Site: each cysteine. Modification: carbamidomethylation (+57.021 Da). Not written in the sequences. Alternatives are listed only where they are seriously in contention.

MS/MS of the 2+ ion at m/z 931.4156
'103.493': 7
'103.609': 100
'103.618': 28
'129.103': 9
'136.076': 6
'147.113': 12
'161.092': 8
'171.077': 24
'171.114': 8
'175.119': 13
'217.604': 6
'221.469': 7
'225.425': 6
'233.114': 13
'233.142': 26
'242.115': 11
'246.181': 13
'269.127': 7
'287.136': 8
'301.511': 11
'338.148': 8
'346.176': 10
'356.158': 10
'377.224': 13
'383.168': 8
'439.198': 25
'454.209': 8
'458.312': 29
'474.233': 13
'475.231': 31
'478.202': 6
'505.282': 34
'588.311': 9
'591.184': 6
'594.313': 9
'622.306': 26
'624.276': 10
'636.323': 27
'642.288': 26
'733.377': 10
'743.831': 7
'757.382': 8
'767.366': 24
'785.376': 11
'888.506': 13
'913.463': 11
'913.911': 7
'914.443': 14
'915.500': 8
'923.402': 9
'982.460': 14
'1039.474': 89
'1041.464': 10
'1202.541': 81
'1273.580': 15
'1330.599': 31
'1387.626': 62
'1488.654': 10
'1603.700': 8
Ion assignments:
  147.113 y1
  246.181 y2
  377.224 y3
  505.282 y5
  636.323 y6
  767.366 y7
  982.460 y9
  1039.474 y10
  1202.541 y11
  1273.580 y12
  1330.599 y13
  1387.626 y14
  1488.654 y15
  129.103 y1-H2O
  171.077 b2-H2O
  242.115 b3-H2O
  356.158 b5-H2O
  642.288 b9-H2O
  161.092 a2
  287.136 internal TAGG
  136.076 immonium Y
First choice: STAGGTGGAYGSQMMGAMVK (confident)
PTMs: none; Calculated mass: 1860.8168 Da; Mass error: -0.1 ppm; Matched intensity: 49%; Bonds covered: 13 of 19; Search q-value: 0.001; Specificity: one end was not made by the enzyme; Order not fixed by the main ion series: S1-G5, S12-Q13, G16-A17

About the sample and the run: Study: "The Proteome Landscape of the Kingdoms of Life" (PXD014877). Sample details: organism: Gallus gallus; fraction: high-pH fraction 7. Digestion enzyme: trypsin. Acquisition: HCD on Q Exactive.